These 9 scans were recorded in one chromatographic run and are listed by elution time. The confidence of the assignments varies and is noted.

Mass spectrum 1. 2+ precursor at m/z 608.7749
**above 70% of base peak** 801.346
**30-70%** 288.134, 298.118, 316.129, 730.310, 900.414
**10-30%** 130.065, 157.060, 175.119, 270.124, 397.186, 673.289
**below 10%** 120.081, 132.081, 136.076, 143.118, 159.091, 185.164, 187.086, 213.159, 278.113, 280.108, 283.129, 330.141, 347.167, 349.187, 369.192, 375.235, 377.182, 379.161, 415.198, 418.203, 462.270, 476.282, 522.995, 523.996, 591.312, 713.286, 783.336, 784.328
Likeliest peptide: no reliable match

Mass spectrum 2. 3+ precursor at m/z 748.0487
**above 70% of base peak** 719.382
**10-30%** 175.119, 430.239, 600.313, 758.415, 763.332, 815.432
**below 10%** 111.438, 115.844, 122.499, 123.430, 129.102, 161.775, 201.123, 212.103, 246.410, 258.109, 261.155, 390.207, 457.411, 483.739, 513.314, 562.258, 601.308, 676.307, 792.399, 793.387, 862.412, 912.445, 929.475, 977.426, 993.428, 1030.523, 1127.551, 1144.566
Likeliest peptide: RKLDENGNGLNTNGGGTIGPTR at M+1 - more likely than not, 75%; else RKLDEN[Deamidated]GNGLNTNGGGTIGPTR - less likely, 5%; else RKLDENGN[Deamidated]GLNTNGGGTIGPTR - less likely, 5%
A deamidated peptide is hard to tell from a heavier isotope of the unmodified one.
Identified fragments (top candidate): [(175.119, "y1"), (430.239, "y4"), (758.415, "y8"), (815.432, "y9"), (929.475, "y10"), (1030.523, "y11"), (1144.566, "y12"), (513.314, "b4"), (912.445, "y10-NH3"), (1127.551, "y12-NH3"), (483.739, "b9-H2O²⁺")]

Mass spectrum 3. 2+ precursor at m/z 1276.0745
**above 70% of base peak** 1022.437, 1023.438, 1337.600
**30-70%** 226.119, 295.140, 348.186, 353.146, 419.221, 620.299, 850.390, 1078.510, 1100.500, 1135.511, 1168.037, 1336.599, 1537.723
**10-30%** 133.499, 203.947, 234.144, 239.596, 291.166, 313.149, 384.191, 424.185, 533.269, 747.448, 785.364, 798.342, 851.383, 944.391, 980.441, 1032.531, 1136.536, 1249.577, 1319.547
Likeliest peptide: TNPGASAGGNGETVSNIGDTESNAGGSK at M+2 - highly likely, 85%
Stretches of unproven order: T1-P3, G4-V14, G18-D19, T20-E21, S27-K28
Identified fragments: [(234.144, "y2"), (291.166, "y3"), (348.186, "y4"), (419.221, "y5"), (533.269, "y6"), (620.299, "y7"), (850.390, "y9"), (1022.437, "y11"), (1135.511, "y12"), (1249.577, "y13"), (1336.599, "y14"), (313.149, "b3"), (295.140, "b3-H2O"), (353.146, "b4-NH3"), (424.185, "b5-NH3"), (226.119, "internal-PGA"), (1023.438, "y11 iso1"), (1337.600, "y14 iso1")]

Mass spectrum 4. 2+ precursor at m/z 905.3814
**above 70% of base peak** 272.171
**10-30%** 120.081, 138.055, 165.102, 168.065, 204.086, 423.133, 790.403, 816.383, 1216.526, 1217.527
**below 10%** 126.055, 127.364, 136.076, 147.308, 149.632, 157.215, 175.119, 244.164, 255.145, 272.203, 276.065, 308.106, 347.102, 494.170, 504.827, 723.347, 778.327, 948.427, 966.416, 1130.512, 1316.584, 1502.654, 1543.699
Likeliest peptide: FC[Carbamidomethyl]DAVSYQDSSTLC[Carbamidomethyl]R at M+1 - almost certain, 98%
Stretches of unproven order: F1-C2, S6-D9, S10-C14
Identified fragments: [(175.119, "y1"), (723.347, "y6"), (1216.526, "y10"), (308.106, "b2"), (423.133, "b3"), (494.170, "b4"), (948.427, "y8-H2O"), (347.102, "internal-C[Carbamidomethyl]DA"), (120.081, "immonium F"), (136.076, "immonium Y"), (1217.527, "y10 iso1")]

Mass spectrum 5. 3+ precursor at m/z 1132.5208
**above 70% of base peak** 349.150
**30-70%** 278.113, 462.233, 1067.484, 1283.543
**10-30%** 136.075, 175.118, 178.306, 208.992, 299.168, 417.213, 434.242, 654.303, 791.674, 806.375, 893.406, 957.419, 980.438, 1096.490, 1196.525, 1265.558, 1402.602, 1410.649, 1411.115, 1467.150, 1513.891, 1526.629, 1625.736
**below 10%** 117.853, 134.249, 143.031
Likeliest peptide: YNAILPASN[Deamidated]HFQEGQVVNESESSSSSGATGNGR - less likely, 35%; else YNAILPASNHFQEGQVVNESESSSSSGATGNGR at M+1 - less likely, 30%; else YNAILPASNHFQEGQ[Deamidated]VVNESESSSSSGATGNGR - less likely, 10%; else YNAILPASNHFQ[Deamidated]EGQVVNESESSSSSGATGNGR - less likely, 10%
A deamidated peptide is hard to tell from a heavier isotope of the unmodified one.
Identified fragments (top candidate): [(175.118, "y1"), (806.375, "y9"), (893.406, "y10"), (980.438, "y11"), (1283.543, "y14"), (1526.629, "y16"), (278.113, "b2"), (349.150, "b3"), (462.233, "b4"), (434.242, "a4"), (299.168, "internal-NAI"), (136.075, "immonium Y")]

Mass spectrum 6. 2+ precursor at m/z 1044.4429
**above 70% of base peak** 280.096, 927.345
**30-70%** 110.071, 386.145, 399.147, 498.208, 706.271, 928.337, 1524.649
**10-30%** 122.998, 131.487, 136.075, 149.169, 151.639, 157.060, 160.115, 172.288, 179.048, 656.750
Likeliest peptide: TC[Carbamidomethyl]HVGPC[Carbamidomethyl]DPC[Carbamidomethyl]QVLVNATC[Carbamidomethyl] - highly likely, 90%
Stretches of unproven order: T1-H3, G5-D8, P9-Q11, V14-A16
Identified fragments: [(179.048, "y1"), (280.096, "y2"), (399.147, "b3"), (498.208, "b4"), (927.345, "b8"), (656.750, "b11²⁺"), (706.271, "b12²⁺"), (1524.649, "b13"), (110.071, "immonium H")]

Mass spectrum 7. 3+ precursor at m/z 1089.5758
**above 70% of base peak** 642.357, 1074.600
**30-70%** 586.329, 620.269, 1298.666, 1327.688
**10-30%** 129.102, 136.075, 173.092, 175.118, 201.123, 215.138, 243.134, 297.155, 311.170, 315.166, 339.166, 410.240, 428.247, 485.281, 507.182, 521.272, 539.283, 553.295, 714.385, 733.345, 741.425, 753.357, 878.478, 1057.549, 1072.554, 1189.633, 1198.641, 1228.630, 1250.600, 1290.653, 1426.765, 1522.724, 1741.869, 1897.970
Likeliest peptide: ELGGVTLPSTNSVLGVYSSSKDPVHVPSPVSR at M+1 - highly likely, 90%
Stretches of unproven order: E1-L2, G3-L7, P8-L14, G15-V16, Y17-K21, P23-V24, P27-S31
Identified fragments: [(175.118, "y1"), (642.357, "y6"), (741.425, "y7"), (878.478, "y8"), (1074.600, "y10"), (1189.633, "y11"), (1741.869, "y16"), (1897.970, "y18"), (1298.666, "y25²⁺"), (243.134, "b2"), (339.166, "b4-H2O"), (539.283, "b6-H2O"), (215.138, "a2"), (201.123, "internal-VT"), (315.166, "internal-GGVT"), (136.075, "immonium Y")]

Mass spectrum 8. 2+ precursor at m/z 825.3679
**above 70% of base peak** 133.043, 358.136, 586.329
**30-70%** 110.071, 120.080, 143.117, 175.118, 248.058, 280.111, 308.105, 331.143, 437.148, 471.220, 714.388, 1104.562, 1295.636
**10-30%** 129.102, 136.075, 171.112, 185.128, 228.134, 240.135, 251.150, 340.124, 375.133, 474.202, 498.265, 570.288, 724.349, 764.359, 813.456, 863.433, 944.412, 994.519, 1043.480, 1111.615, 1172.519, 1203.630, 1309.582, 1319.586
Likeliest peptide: GIC[Carbamidomethyl]FEVC[Carbamidomethyl]DVVLHSD - almost certain, 99%
Stretches of unproven order: G1-I2, C7-V9, H12-D14
Identified fragments: [(358.136, "y3"), (471.220, "y4"), (570.288, "y5"), (944.412, "y8"), (1043.480, "y9"), (1172.519, "y10"), (1319.586, "y11"), (171.112, "b2"), (331.143, "b3"), (340.124, "y3-H2O"), (143.117, "a2"), (375.133, "internal-VC[Carbamidomethyl]D"), (437.148, "internal-C[Carbamidomethyl]FE"), (474.202, "internal-VC[Carbamidomethyl]DV"), (110.071, "immonium H"), (120.080, "immonium F"), (133.043, "immonium C(cam)")]

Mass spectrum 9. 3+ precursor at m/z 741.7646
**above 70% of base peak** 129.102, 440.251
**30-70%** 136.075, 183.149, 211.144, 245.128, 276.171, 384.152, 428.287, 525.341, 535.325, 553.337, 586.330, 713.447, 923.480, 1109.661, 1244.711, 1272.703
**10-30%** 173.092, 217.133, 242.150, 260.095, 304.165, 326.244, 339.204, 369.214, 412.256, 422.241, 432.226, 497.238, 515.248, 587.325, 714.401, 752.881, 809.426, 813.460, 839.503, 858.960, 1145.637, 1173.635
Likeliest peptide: [Carbamidomethyl]-VFQVVGDALKPALDTALPIAK - less likely, 35%
Identified fragments: [(428.287, "y4"), (713.447, "y7"), (1109.661, "y11"), (304.165, "b2"), (432.226, "b3"), (129.102, "a1"), (276.171, "a2")]

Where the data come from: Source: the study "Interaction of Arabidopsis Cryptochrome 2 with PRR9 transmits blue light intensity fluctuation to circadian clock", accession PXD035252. Material from Arabidopsis thaliana was analysed. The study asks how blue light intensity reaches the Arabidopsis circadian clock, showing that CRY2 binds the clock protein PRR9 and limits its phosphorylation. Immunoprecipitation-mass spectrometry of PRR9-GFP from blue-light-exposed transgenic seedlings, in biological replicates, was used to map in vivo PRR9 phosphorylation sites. Sample conditions: genotype: PRR9:PRR9-GFP transgenic; material: seedlings; treatment: blue light 40 µmol m-2 s-1; time: 5 h blue light from ZT0 (ZT5); medium: MS medium with 3% sucrose; extract: GFP-Trap immunoprecipitation of PRR9-GFP, on-bead trypsin digest. Peptides were generated by digestion with trypsin. Recorded with HCD fragmentation (instrument: Orbitrap Fusion Lumos).